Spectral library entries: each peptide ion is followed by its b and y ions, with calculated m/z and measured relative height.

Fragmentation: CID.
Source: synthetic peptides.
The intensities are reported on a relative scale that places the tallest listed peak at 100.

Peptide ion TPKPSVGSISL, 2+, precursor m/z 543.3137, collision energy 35
mass=199.108;height=4.1 (b2)
mass=219.134;height=53.1 (y2)
mass=327.203;height=22.4 (b3)
mass=332.218;height=6.1 (y3)
mass=377.708;height=6.1 (b8++)
mass=434.250;height=16.3 (b9++)
mass=444.263;height=8.2 (y9++)
mass=476.271;height=8.2 (y5)
mass=477.766;height=59.2 (b10++)
mass=492.790;height=34.7 (y10++)
mass=511.287;height=12.2 (b5)
mass=575.340;height=2.0 (y6)
mass=610.356;height=32.6 (b6)
mass=667.377;height=8.2 (b7)
mass=754.409;height=30.6 (b8)
mass=759.425;height=42.8 (y8)
mass=867.493;height=100.0 (b9)
mass=887.520;height=8.2 (y9)
mass=954.525;height=8.2 (b10)

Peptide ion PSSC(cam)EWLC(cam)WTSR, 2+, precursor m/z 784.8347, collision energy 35
mass=262.151;height=6.0 (y2)
mass=272.124;height=4.0 (b3)
mass=363.199;height=16.0 (y3)
mass=432.155;height=6.0 (b4)
mass=504.740;height=1.0 (y7++)
mass=549.278;height=39.0 (y4)
mass=561.197;height=18.0 (b5)
mass=649.276;height=21.0 (y9++)
mass=692.792;height=8.0 (y10++)
mass=709.309;height=100.0 (y5)
mass=736.308;height=9.0 (y11++)
mass=747.277;height=23.0 (b6)
mass=822.393;height=71.0 (y6)
mass=860.361;height=22.0 (b7)
mass=1008.472;height=81.0 (y7)
mass=1020.391;height=13.0 (b8)
mass=1137.515;height=28.0 (y8)
mass=1206.471;height=6.0 (b9)
mass=1297.545;height=13.0 (y9)
mass=1307.518;height=4.0 (b10)
mass=1384.577;height=26.0 (y10)
mass=1394.550;height=2.0 (b11)
mass=1471.609;height=13.0 (y11)

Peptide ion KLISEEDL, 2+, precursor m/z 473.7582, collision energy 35
mass=242.186;height=8.0 (b2)
mass=247.129;height=28.0 (y2)
mass=286.176;height=2.0 (b5++)
mass=350.697;height=1.0 (b6++)
mass=355.270;height=100.0 (b3)
mass=376.171;height=20.0 (y3)
mass=408.211;height=18.0 (b7++)
mass=442.302;height=29.0 (b4)
mass=505.214;height=6.0 (y4)
mass=571.345;height=32.0 (b5)
mass=592.246;height=91.0 (y5)
mass=700.388;height=43.0 (b6)
mass=705.330;height=18.0 (y6)
mass=815.415;height=99.0 (b7)
mass=818.414;height=3.0 (y7)

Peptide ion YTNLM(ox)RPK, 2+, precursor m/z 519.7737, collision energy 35
mass=244.166;height=16.7 (y2)
mass=265.118;height=27.8 (b2)
mass=379.161;height=44.4 (b3)
mass=387.718;height=83.3 (y6++)
mass=400.267;height=27.8 (y3)
mass=438.242;height=77.8 (y7++)
mass=446.721;height=5.6 (b7++)
mass=492.245;height=22.2 (b4)
mass=547.302;height=55.6 (y4)
mass=639.281;height=5.6 (b5)
mass=660.386;height=50.0 (y5)
mass=774.429;height=100.0 (y6)
mass=795.382;height=38.9 (b6)
mass=875.477;height=11.1 (y7)

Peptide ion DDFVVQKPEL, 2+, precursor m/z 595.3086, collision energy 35
mass=231.061;height=2.0 (b2)
mass=357.213;height=2.0 (y6++)
mass=358.197;height=29.0 (y3)
mass=378.130;height=37.0 (b3)
mass=406.747;height=2.0 (y7++)
mass=416.714;height=3.0 (b7++)
mass=465.240;height=2.0 (b8++)
mass=477.198;height=65.0 (b4)
mass=480.282;height=19.0 (y8++)
mass=486.292;height=49.0 (y4)
mass=529.761;height=10.0 (b9++)
mass=537.795;height=2.0 (y9++)
mass=576.266;height=53.0 (b5)
mass=614.351;height=52.0 (y5)
mass=704.325;height=26.0 (b6)
mass=713.419;height=100.0 (y6)
mass=812.488;height=25.0 (y7)
mass=832.420;height=20.0 (b7)
mass=929.473;height=2.0 (b8)
mass=959.556;height=5.0 (y8)
mass=1058.515;height=10.0 (b9)

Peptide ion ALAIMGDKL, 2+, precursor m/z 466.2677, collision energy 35
mass=132.102;height=2.4 (y1)
mass=185.128;height=33.7 (b2)
mass=216.626;height=3.6 (y4++)
mass=256.166;height=30.1 (b3)
mass=260.197;height=9.6 (y2)
mass=282.147;height=2.4 (y5++)
mass=338.689;height=2.4 (y6++)
mass=369.250;height=51.8 (b4)
mass=374.207;height=13.3 (y7++)
mass=375.224;height=7.2 (y3)
mass=400.720;height=53.0 (b8++)
mass=430.749;height=9.6 (y8++)
mass=432.245;height=56.6 (y4)
mass=500.290;height=28.9 (b5)
mass=557.312;height=9.6 (b6)
mass=563.286;height=60.3 (y5)
mass=672.339;height=18.1 (b7)
mass=676.370;height=31.3 (y6)
mass=747.407;height=100.0 (y7)
mass=800.433;height=78.3 (b8)
mass=860.491;height=3.6 (y8)

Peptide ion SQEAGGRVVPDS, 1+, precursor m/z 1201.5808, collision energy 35
mass=686.322;height=4.0 (b7)
mass=785.390;height=2.0 (b8)
mass=857.448;height=11.0 (y9)
mass=884.458;height=5.0 (b9)
mass=986.490;height=1.0 (y10)
mass=1096.538;height=100.0 (b11)
mass=1114.549;height=10.0 (y11)

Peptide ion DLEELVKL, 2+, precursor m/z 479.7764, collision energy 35
mass=229.118;height=17.0 (b2)
mass=260.197;height=37.0 (y2)
mass=358.161;height=7.0 (b3)
mass=359.265;height=11.0 (y3)
mass=365.721;height=3.0 (y6++)
mass=414.229;height=43.0 (b7++)
mass=422.263;height=2.0 (y7++)
mass=472.349;height=7.0 (y4)
mass=487.203;height=3.0 (b4)
mass=600.288;height=16.0 (b5)
mass=601.392;height=19.0 (y5)
mass=699.356;height=100.0 (b6)
mass=730.435;height=39.0 (y6)
mass=827.451;height=41.0 (b7)

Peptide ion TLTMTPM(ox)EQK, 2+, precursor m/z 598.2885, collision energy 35
mass=215.139;height=19.5 (b2)
mass=275.171;height=2.4 (y2)
mass=316.187;height=17.1 (b3)
mass=404.214;height=4.9 (y3)
mass=447.227;height=7.3 (b4)
mass=491.223;height=75.6 (y8++)
mass=548.275;height=24.4 (b5)
mass=648.302;height=65.9 (y5)
mass=749.350;height=65.9 (y6)
mass=792.363;height=4.9 (b7)
mass=880.390;height=36.6 (y7)
mass=921.406;height=2.4 (b8)
mass=981.438;height=100.0 (y8)
mass=1049.464;height=7.3 (b9)

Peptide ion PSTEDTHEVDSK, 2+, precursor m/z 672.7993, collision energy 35
mass=234.145;height=36.0 (y2)
mass=286.140;height=1.0 (b3)
mass=349.172;height=10.0 (y3)
mass=415.182;height=6.0 (b4)
mass=448.240;height=12.0 (y4)
mass=449.183;height=4.0 (b8++)
mass=530.209;height=21.0 (b5)
mass=556.231;height=6.0 (b10++)
mass=577.283;height=15.0 (y5)
mass=580.757;height=38.0 (y10++)
mass=599.747;height=4.0 (b11++)
mass=624.273;height=30.0 (y11++)
mass=631.257;height=2.0 (b6)
mass=714.342;height=13.0 (y6)
mass=768.316;height=10.0 (b7)
mass=815.389;height=33.0 (y7)
mass=897.358;height=16.0 (b8)
mass=930.416;height=21.0 (y8)
mass=996.427;height=23.0 (b9)
mass=1059.459;height=12.0 (y9)
mass=1111.454;height=100.0 (b10)
mass=1160.507;height=15.0 (y10)
mass=1198.486;height=6.0 (b11)
mass=1247.539;height=5.0 (y11)